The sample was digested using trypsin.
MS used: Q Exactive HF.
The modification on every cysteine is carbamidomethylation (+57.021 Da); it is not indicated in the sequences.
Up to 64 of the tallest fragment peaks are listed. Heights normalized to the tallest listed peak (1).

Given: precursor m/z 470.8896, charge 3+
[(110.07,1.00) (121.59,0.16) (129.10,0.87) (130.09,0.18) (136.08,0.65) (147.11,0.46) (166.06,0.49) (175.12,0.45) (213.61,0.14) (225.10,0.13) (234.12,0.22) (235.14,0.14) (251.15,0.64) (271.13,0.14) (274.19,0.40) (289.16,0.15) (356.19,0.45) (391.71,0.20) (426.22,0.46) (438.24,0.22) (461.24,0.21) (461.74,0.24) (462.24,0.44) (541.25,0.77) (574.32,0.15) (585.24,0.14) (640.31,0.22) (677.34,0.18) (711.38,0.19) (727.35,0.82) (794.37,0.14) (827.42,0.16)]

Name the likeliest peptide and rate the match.
IHSSCVSVDHNR (99%)

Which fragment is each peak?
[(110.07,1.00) [imm H] (121.59,0.16) [none] (129.10,0.87) [none] (130.09,0.18) [none] (136.08,0.65) [none] (147.11,0.46) [none] (166.06,0.49) [none] (175.12,0.45) [y1] (213.61,0.14) [y3++] (225.10,0.13) [int. HS] (234.12,0.22) [none] (235.14,0.14) [none] (251.15,0.64) [b2] (271.13,0.14) [y4++] (274.19,0.40) [none] (289.16,0.15) [y2] (356.19,0.45) [none] (391.71,0.20) [none] (426.22,0.46) [y3] (438.24,0.22) [none] (461.24,0.21) [none] (461.74,0.24) [none] (462.24,0.44) [none] (541.25,0.77) [y4] (574.32,0.15) [none] (585.24,0.14) [none] (640.31,0.22) [y5] (677.34,0.18) [none] (711.38,0.19) [none] (727.35,0.82) [y6] (794.37,0.14) [none] (827.42,0.16) [none]]

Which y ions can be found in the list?
y1, y2, y3, y4, y5 and y6.

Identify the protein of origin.
hydroxyacylglutathione hydrolase (100118152, A0A7M7G347), residues 36 to 47.

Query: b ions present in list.
b2.